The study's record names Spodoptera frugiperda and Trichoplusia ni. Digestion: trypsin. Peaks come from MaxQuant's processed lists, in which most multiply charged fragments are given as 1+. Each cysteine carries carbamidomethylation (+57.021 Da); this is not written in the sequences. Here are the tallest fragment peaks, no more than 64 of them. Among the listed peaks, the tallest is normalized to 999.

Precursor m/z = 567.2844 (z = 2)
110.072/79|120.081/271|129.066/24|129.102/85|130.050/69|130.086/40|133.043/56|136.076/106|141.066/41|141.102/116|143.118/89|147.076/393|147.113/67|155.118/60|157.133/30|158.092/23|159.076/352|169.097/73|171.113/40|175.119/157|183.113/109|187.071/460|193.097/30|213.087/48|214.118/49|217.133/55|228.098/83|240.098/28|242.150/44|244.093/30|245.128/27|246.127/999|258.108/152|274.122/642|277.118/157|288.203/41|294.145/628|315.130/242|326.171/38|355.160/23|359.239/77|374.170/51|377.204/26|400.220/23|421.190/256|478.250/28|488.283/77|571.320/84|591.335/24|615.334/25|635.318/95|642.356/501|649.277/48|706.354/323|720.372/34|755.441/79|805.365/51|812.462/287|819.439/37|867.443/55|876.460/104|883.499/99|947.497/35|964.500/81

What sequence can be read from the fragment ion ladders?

A precursor at m/z 567.2844 with charge 2+ means a neutral mass of 1132.554 Da.

y series, read from the C-terminus, starting from water plus a proton (19.018):
y1 175.119: +156.101 = R
y2 288.203: +113.084 = L/I
y3 359.239: +71.036 = A
y4 488.283: +129.044 = E
y5 635.318: +147.035 = M(+15.99)
y6 706.354: +71.036 = A
y7 819.439: +113.085 = L/I
y8 876.460: +57.021 = G
y9 947.497: +71.037 = A
What is left from the last y ion to MH+: 186.06 = a gap, perhaps W, or A + D, or E + G

b-ion series, N-terminus onward, starting at 1.007 (a proton):
b? 187.071: +186.064 = a gap, perhaps W, or A + D, or E + G
b? 258.108: +71.037 = A
b? 315.130: +57.022 = G

So far the sequence reads [gap 186.064]AGLAM[+15.9949]EALR, with masses in place of the unread parts. Each L may be isoleucine.

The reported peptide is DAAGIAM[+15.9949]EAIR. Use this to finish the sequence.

186.064 = DA (calculated 186.064)
Whole peptide: calculated 1132.555 Da, measured 1132.554.

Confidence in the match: near certain
What each peak is: 175.119: y1 +R, 288.203: y2 +I, 359.239: y3 +A, 488.283: y4 +E, 635.318: y5 +M[+15.9949], 706.354: y6 +A, 819.439: y7 +I, 876.460: y8 +G, 947.497: y9 +A, 187.071: b2 +DA, 258.108: b3 +A, 315.130: b4 +G, 158.092: y1-NH3, 571.320: y5-CH4SO, 642.356: y6-CH4SO, 755.441: y7-CH4SO, 812.462: y8-CH4SO, 883.499: y9-CH4SO, 240.098: b3-H2O, 159.076: a2, 242.150: int(AGI)